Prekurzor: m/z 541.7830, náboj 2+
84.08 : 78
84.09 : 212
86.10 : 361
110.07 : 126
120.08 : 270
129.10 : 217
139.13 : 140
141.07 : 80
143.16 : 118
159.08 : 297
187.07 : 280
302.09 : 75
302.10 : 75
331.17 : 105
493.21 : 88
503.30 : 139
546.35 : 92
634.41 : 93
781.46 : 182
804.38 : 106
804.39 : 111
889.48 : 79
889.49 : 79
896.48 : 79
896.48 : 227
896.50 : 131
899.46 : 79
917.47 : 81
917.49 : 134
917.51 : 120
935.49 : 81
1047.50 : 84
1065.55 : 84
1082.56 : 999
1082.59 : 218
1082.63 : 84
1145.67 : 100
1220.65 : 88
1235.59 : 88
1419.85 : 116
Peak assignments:
| m/z | ion |
|---|---|
| 84.08 | immonium K-NH3 |
| 120.08 | immonium F |
| 159.08 | a2+ |
| 187.07 | b2+ |
| 302.10 | b3+ |
| 804.39 | b7+ |
| 889.49 | a8+ |
| 896.50 | y7+ |
| 899.46 | b8-H2O+ |
| 917.49 | b8+ |
| 1082.56 | prec+ |
Plausible peptides:
- GEDAFRKLF (confidence 0.95)
Modifications: none
Monoisotopic mass: 1081.5556 Da
Precursor mass error: -3.9 ppm
Backbone bonds with an ion: 4 of 8
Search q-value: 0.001
Precursor neutral mass: 1081.551 Da
Residues the ladder does not order: G1-E2, A4-K7

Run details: Sample source (organism): Homo sapiens. The study asks whether the peptide-editing chaperone tapasin focuses the MHC class I peptide repertoire toward high-affinity ligands. MHC class I peptides were eluted from 721.220 cells engineered to express tapasin and one of three closely related allomorphs: HLA-B*44:02 (tapasin dependent), HLA-B*44:05 (tapasin independent) or HLA-B*44:05 W147A (tapasin dependent). The peptides of each line were fractionated into pools and analysed by mass spectrometry. Experimental condition: strain: LCL 721.220; material: B-lymphoblast cell line; genotype: HLA-B*44:02 with tapasin; extract: MHC class I immunoaffinity purified peptides, acid eluted; fraction: 3. The samples were not digested with a protease. Instrument | TripleTOF 5600.